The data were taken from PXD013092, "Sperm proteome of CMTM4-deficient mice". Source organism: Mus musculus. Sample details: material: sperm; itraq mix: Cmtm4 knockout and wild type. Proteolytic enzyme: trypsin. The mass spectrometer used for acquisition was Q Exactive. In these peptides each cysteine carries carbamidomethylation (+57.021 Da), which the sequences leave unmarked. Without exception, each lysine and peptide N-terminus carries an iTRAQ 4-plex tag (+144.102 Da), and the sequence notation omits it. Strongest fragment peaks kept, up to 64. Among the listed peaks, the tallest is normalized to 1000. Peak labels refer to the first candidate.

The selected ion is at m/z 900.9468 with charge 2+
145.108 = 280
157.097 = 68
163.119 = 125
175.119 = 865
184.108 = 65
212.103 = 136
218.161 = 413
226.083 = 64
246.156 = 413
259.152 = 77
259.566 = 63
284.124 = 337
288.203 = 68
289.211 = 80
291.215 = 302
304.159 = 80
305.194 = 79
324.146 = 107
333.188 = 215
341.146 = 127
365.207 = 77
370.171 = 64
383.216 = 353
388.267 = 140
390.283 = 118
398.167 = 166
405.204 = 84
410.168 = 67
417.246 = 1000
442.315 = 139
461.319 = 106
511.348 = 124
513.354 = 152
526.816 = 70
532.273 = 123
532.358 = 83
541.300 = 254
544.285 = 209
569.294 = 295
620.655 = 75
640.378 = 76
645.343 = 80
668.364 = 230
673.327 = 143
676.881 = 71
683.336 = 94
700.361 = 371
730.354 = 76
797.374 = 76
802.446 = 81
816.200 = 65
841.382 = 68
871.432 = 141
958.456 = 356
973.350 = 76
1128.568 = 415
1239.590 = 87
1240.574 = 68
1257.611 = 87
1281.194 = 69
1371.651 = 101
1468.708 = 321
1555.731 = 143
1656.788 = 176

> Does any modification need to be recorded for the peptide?
None.

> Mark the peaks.
175.119,y1 +R
304.159,y2 +E
417.246,y3 +L
532.273,y4 +D
700.361,y6 +PA
871.432,y8 +GN
958.456,y9 +S
1128.568,y11 +GL
1257.611,y12 +E
1371.651,y13 +N
1468.708,y14 +P
1555.731,y15 +S
246.156,b1 +T
333.188,b2 +S
544.285,b4 +PN
673.327,b5 +E
730.354,b6 +G
683.336,y6-NH3
797.374,y7-NH3
1239.590,y12-H2O
1240.574,y12-NH3
218.161,a1
305.194,a2
184.108,int(PN-CO)
212.103,int(PN)
284.124,int(PAD)
341.146,int(PNE)
398.167,int(PNEG)
145.108,intact tag

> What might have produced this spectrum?
TSPNEGLSGNPADLER, confident

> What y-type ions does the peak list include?
y1, y2, y3, y4, y6, y8, y9, y11, y12, y13, y14 and y15.

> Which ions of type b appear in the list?
b1, b2, b4, b5 and b6.

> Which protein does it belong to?
Plasma membrane calcium-transporting ATPase 1 (Atp2b1, G5E829), residues 65 to 80.